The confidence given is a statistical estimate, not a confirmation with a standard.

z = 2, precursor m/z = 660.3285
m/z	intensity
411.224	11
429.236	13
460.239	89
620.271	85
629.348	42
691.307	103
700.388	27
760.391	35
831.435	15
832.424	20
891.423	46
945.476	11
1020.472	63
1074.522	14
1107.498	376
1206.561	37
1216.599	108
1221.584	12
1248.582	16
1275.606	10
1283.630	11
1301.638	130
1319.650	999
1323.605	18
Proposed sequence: LVSEK(lac)AC(cam)PSEK [probable]
Modified residues: lactylation on K5 and carbamidomethylation on C7 | Calculated mass: 1318.6439 Da | Precursor mass error: -1.1 ppm | Matched intensity: 83% | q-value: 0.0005 | Source protein: Ladinin-1 (Lad1, P57016) | Location: 200-210 | Residues whose order the peaks leave open: P8-K11
Assignments:
460.239	y4
620.271	y5
691.307	y6
891.423	y7
1020.472	y8
1107.498	y9
1206.561	y10
429.236	b4
629.348	b5
700.388	b6
411.224	b4-H2O
1319.650	precursor

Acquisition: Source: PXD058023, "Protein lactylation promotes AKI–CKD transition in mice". Sample: Mus musculus. Conditions of this sample: material: kidney. Peptides were produced with trypsin as the protease. Mass spectrometer used: timsTOF Pro. Charge deconvolution was applied to those fragments whose charge was readable.